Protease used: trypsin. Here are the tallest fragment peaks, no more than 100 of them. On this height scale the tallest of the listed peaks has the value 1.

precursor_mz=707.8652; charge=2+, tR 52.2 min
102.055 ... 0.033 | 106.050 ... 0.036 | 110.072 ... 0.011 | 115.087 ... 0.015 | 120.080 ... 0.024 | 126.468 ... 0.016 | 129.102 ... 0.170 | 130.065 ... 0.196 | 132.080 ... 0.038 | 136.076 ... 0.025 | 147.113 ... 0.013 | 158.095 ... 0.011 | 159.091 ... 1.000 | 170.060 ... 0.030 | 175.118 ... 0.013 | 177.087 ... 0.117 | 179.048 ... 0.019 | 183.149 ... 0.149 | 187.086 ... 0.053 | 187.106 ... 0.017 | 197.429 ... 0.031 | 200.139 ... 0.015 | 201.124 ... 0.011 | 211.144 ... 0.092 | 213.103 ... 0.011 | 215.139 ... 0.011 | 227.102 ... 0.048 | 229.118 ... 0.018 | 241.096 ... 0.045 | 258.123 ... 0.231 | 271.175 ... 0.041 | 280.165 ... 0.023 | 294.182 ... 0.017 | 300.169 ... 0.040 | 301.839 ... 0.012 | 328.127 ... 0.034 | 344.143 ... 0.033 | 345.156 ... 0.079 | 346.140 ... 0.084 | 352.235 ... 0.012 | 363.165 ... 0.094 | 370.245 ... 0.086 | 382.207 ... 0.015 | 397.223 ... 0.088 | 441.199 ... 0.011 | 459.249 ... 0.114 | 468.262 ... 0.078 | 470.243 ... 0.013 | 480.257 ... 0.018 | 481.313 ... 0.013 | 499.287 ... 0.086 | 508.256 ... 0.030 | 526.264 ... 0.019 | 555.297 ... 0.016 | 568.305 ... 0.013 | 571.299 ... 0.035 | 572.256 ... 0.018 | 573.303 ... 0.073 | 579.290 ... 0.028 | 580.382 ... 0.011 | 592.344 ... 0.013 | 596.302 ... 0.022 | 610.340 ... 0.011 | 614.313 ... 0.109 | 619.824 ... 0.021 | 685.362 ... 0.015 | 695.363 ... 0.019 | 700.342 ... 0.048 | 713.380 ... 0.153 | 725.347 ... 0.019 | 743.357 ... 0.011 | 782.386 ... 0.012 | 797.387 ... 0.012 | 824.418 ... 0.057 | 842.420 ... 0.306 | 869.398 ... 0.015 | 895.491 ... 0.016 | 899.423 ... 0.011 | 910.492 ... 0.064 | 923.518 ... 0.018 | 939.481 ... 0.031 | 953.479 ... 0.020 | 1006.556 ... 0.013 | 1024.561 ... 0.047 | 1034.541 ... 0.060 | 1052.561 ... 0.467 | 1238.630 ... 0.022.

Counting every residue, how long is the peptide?
The peptide is 13 residues long.

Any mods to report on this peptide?
None to report.

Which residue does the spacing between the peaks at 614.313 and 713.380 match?
That is a gap of 99.067, so it matches valine (V) (residue mass 99.068).

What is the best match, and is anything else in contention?
AAKVEDVEPIWAS
ID confidence: 0.99

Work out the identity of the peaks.
106.050 = y1; 177.087 = y2; 363.165 = y3; 573.303 = y5; 271.175 = b3; 370.245 = b4; 499.287 = b5; 614.313 = b6; 713.380 = b7; 842.420 = b8; 939.481 = b9; 470.243 = b9++; 1052.561 = b10; 1238.630 = b11; 619.824 = b11++; 345.156 = y3-H2O; 555.297 = y5-H2O; 352.235 = b4-H2O; 596.302 = b6-H2O; 824.418 = b8-H2O; 1034.541 = b10-H2O; 115.087 = a2; 1024.561 = a10; 183.149 = internal PI-CO; 200.139 = internal AK; 201.124 = internal VE-CO; 211.144 = internal PI; 227.102 = internal EP; 229.118 = internal VE; 258.123 = internal WA; 300.169 = internal IW; 344.143 = internal VED; 397.223 = internal PIW; 441.199 = internal DVEP; 468.262 = internal PIWA; 526.264 = internal EPIW; 102.055 = imm E; 159.091 = imm W

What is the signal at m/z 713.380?
At m/z 713.380: b7, corresponding to the first 7 residues (AAKVEDV), charge 1+.

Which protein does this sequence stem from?
Large ribosomal subunit protein P1 (SMACR_05520, A0A8S8ZTY9), residues 33 to 45.

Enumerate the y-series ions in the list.
y1, y2, y3 and y5.